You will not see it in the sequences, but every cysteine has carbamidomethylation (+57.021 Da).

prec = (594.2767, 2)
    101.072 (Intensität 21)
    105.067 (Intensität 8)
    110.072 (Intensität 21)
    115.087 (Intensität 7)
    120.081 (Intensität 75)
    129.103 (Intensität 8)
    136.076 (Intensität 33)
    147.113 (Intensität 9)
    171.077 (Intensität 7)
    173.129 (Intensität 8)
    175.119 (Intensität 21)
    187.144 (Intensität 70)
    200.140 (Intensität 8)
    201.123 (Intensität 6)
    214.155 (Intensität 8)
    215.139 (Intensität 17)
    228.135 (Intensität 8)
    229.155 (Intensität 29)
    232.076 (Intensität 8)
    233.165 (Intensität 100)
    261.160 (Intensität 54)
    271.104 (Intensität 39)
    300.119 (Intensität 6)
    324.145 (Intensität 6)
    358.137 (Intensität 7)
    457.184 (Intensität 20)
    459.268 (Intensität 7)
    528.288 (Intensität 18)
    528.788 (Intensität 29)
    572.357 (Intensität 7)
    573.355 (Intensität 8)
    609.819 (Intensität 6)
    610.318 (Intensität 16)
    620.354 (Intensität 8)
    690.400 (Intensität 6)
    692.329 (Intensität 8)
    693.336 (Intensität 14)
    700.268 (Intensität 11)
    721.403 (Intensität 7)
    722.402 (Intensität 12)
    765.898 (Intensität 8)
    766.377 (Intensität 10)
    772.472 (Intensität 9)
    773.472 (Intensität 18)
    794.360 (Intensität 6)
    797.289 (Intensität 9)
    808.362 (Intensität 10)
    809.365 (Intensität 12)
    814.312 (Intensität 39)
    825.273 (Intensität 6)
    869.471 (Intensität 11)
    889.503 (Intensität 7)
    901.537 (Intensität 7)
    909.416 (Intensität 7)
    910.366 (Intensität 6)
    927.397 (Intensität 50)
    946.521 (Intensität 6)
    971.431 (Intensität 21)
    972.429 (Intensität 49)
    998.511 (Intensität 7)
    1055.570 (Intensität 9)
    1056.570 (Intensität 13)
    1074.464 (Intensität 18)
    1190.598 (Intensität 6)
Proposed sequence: IFINNEWHD
Confidence: 0.70
Other possibilities: LFINNEWHD (0.30)
These differ only by I and L, which have the same mass.
Observed mass: 1186.539 Da
Assigned peaks (top candidate):
y2 271.104
y3 457.184
y5 700.268
y6 814.312
y7 927.397
y8 1074.464
b2 261.160
y6-NH3 797.289
y7-NH3 910.366
a2 233.165
int IN-CO 200.140
int IN 228.135
int WH 324.145
int NNE 358.137
imm. H 110.072
imm. F 120.081

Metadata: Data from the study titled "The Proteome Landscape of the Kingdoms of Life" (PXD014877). Sample conditions: organism: Gallus gallus; fraction: high-pH fraction 7. Digested with trypsin. Acquisition: HCD on Q Exactive.